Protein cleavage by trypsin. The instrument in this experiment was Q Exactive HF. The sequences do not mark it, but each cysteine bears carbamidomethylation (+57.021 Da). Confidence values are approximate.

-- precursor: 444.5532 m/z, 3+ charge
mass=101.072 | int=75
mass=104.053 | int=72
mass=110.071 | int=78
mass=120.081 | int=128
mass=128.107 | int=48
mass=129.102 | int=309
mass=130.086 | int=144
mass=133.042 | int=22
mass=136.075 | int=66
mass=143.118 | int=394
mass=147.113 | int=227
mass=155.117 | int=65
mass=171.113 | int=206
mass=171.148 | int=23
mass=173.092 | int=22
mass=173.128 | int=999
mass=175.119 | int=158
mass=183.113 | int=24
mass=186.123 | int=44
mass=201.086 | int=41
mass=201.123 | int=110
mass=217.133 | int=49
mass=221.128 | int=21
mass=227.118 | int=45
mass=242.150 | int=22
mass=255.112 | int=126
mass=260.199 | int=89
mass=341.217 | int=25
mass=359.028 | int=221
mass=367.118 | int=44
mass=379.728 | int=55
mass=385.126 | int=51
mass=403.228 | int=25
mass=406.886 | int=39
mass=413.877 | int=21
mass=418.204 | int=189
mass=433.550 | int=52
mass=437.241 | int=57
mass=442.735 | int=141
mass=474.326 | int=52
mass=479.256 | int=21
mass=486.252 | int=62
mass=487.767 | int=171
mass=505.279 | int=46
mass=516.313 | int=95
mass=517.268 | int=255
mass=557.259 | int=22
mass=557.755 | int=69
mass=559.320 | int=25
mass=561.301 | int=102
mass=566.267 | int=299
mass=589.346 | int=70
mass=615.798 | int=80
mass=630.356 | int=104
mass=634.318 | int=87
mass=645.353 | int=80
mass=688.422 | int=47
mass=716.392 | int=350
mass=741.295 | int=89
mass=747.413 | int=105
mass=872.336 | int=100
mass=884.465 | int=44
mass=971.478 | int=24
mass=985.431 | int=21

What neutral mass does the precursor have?
It comes to 1330.638 Da, via (m/z − 1.00728) × 3.

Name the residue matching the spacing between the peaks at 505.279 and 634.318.
Peak-to-peak difference 129.039; matches glutamate (E), residue mass 129.043.

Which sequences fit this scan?
TVCSHIENMLK (99%)

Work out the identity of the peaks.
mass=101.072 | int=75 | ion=?
mass=104.053 | int=72 | ion=imm. M
mass=110.071 | int=78 | ion=imm. H
mass=120.081 | int=128 | ion=?
mass=128.107 | int=48 | ion=?
mass=129.102 | int=309 | ion=y1-H2O
mass=130.086 | int=144 | ion=y1-NH3
mass=133.042 | int=22 | ion=imm. C(cam)
mass=136.075 | int=66 | ion=?
mass=143.118 | int=394 | ion=?
mass=147.113 | int=227 | ion=y1
mass=155.117 | int=65 | ion=?
mass=171.113 | int=206 | ion=?
mass=171.148 | int=23 | ion=?
mass=173.092 | int=22 | ion=?
mass=173.128 | int=999 | ion=a2
mass=175.119 | int=158 | ion=?
mass=183.113 | int=24 | ion=b2-H2O
mass=186.123 | int=44 | ion=?
mass=201.086 | int=41 | ion=?
mass=201.123 | int=110 | ion=b2
mass=217.133 | int=49 | ion=?
mass=221.128 | int=21 | ion=?
mass=227.118 | int=45 | ion=?
mass=242.150 | int=22 | ion=?
mass=255.112 | int=126 | ion=?
mass=260.199 | int=89 | ion=y2
mass=341.217 | int=25 | ion=?
mass=359.028 | int=221 | ion=?
mass=367.118 | int=44 | ion=int CSH-H2O
mass=379.728 | int=55 | ion=?
mass=385.126 | int=51 | ion=int CSH
mass=403.228 | int=25 | ion=?
mass=406.886 | int=39 | ion=?
mass=413.877 | int=21 | ion=?
mass=418.204 | int=189 | ion=?
mass=433.550 | int=52 | ion=?
mass=437.241 | int=57 | ion=?
mass=442.735 | int=141 | ion=y7(2+)
mass=474.326 | int=52 | ion=?
mass=479.256 | int=21 | ion=?
mass=486.252 | int=62 | ion=y8(2+)
mass=487.767 | int=171 | ion=?
mass=505.279 | int=46 | ion=y4
mass=516.313 | int=95 | ion=?
mass=517.268 | int=255 | ion=?
mass=557.259 | int=22 | ion=y9-H2O(2+)
mass=557.755 | int=69 | ion=y9-NH3(2+)
mass=559.320 | int=25 | ion=?
mass=561.301 | int=102 | ion=?
mass=566.267 | int=299 | ion=y9(2+)
mass=589.346 | int=70 | ion=?
mass=615.798 | int=80 | ion=y10(2+)
mass=630.356 | int=104 | ion=?
mass=634.318 | int=87 | ion=y5
mass=645.353 | int=80 | ion=?
mass=688.422 | int=47 | ion=?
mass=716.392 | int=350 | ion=?
mass=741.295 | int=89 | ion=?
mass=747.413 | int=105 | ion=?
mass=872.336 | int=100 | ion=?
mass=884.465 | int=44 | ion=y7
mass=971.478 | int=24 | ion=?
mass=985.431 | int=21 | ion=?

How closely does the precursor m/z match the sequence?
The calculated m/z comes out at 444.5531, for an error of +0.3 ppm.

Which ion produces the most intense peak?
m/z 173.128 is identified as a2, representing the first 2 residues (TV), charge 1+, minus CO.

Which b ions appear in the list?
b2.

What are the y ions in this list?
y1, y2, y4, y5, y7, y8, y9 and y10.